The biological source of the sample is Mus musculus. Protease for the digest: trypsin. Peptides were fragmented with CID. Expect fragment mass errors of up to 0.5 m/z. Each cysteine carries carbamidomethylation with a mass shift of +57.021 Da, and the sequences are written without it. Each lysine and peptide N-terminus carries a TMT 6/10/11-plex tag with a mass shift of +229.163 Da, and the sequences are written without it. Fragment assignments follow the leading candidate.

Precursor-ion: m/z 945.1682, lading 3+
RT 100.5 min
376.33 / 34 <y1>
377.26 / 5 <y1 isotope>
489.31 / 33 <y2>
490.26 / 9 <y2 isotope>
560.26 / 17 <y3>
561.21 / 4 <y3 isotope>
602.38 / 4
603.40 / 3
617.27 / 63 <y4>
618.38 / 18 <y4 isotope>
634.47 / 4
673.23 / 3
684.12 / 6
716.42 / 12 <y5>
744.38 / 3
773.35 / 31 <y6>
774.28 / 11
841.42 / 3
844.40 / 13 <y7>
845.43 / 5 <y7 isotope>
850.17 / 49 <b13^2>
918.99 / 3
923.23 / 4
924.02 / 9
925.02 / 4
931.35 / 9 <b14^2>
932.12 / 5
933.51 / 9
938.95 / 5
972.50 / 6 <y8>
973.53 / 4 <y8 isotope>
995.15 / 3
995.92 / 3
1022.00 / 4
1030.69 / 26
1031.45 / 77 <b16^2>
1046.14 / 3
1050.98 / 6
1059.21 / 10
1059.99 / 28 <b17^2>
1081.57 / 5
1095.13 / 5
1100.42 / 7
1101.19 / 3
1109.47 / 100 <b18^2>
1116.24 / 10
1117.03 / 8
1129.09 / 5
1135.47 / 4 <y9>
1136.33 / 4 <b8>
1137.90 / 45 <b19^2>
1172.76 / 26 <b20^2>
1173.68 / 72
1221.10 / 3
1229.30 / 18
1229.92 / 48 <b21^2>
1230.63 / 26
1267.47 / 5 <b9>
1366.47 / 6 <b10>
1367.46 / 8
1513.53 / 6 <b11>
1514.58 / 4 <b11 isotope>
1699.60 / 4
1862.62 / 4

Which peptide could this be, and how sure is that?
IYASQTDQMVFNAYQAGVGALK
Probability correct: 99%
Not ruled out: none close

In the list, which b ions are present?
b8, b9, b10, b11, b13, b14, b16, b17, b18, b19, b20 and b21.